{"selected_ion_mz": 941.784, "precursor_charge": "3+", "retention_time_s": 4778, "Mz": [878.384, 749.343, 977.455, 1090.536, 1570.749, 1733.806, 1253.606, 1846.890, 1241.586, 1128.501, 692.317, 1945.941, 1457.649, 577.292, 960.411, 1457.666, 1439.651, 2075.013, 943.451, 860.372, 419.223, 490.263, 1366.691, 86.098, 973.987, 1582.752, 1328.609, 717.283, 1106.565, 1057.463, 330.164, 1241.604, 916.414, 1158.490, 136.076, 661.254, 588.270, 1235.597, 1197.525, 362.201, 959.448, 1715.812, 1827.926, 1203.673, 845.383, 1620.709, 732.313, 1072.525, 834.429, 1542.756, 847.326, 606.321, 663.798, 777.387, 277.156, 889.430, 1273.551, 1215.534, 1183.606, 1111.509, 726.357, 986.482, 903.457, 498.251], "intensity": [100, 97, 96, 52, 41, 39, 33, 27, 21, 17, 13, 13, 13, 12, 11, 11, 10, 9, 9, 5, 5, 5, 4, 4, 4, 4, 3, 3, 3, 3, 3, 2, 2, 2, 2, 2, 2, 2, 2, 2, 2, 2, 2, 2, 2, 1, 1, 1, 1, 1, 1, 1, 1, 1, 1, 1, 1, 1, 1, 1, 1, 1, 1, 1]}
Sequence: LADC[Carbamidomethyl]QEKDPALSELYLVEGDSAGGSAK
Confidence: 0.70
Not ruled out: LADC[Carbamidomethyl]QEKDPALSELYIVEGDSAGGSAK, probability 0.25
The sequence fits with Ile and with Leu.
Neutral mass: 2822.330 Da
Interpreted peaks (first sequence): {"878.384": "y10", "749.343": "y9", "977.455": "y11", "1090.536": "y12", "1570.749": "b14", "1733.806": "b15", "1253.606": "y13", "1846.890": "b16", "1241.586": "b11", "1128.501": "b10", "692.317": "y8", "1945.941": "b17", "577.292": "y7", "960.411": "b8", "1457.666": "b13", "1439.651": "b13-H2O", "2075.013": "b18", "860.372": "y10-H2O", "419.223": "y5", "490.263": "y6", "1366.691": "y14", "86.098": "immonium L/I", "1582.752": "y16", "1328.609": "b12", "717.283": "b6", "1057.463": "b9", "330.164": "int LSE", "136.076": "immonium Y", "1235.597": "y13-H2O", "362.201": "y4", "959.448": "y11-H2O", "1715.812": "b15-H2O", "845.383": "b7", "732.313": "y9-NH3", "1072.525": "y12-H2O", "1542.756": "a14", "277.156": "int LY"}

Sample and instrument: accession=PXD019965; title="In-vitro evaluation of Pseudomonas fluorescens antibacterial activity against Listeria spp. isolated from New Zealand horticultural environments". The material is from Pseudomonas fluorescens. Pseudomonas fluorescens isolates from an apple packhouse that inhibit Listeria on solid media were profiled by whole-cell lysate proteomics to compare secretion system proteins, especially the type VI secretion system, among strains. Four strains were analysed. Recorded for this sample: material: cells; medium: BHI broth; time: 24 h growth; extract: whole-cell lysate, tryptic digest. Cleaved with trypsin. Spectra were acquired on TripleTOF 6600.